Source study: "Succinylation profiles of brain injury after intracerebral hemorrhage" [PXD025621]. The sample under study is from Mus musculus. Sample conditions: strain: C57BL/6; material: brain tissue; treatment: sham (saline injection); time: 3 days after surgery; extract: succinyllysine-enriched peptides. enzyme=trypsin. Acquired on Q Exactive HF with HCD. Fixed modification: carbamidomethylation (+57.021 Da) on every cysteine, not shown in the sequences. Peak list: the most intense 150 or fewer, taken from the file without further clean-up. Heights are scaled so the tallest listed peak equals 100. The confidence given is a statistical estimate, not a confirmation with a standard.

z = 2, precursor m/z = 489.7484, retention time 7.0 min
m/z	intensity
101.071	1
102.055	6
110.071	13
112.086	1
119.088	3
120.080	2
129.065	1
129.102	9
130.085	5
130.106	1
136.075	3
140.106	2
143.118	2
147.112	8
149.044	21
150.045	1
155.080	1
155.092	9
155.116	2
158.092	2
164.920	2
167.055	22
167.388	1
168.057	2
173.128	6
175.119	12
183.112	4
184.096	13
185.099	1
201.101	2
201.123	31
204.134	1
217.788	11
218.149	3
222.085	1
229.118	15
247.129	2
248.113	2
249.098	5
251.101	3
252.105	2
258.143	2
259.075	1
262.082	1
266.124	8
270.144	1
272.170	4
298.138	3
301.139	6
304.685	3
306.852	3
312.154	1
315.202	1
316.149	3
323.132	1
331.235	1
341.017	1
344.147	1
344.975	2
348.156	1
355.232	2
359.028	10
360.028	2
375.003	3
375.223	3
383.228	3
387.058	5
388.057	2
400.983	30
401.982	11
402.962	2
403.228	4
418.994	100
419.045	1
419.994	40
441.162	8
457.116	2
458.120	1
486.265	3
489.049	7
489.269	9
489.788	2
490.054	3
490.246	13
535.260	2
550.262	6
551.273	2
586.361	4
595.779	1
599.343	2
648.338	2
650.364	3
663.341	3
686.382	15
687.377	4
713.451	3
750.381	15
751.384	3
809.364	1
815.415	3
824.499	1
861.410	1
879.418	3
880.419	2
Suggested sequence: VESIM[+15.9949]K[+100.0160]R (99%)
Calculated mass: 977.4852 Da
Explained intensity: 21%
Cleavages seen: 6 of 6
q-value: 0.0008
Species: Mus musculus
Order not shown by the fragments: none
Fragment ions:
* 102.055 = imm. E
* 112.086 = imm. R-NH3
* 158.092 = y1-NH3
* 175.119 = y1
* 201.123 = a2
* 229.118 = b2
* 298.138 = b3-H2O
* 316.149 = b3
* 403.228 = y2
* 486.265 = y3-CH4SO
* 550.262 = y3
* 663.341 = y4
* 686.382 = y5-CH4SO
* 750.381 = y5
* 751.384 = y5 isotope
* 861.410 = y6-H2O
* 879.418 = y6
* 880.419 = y6 isotope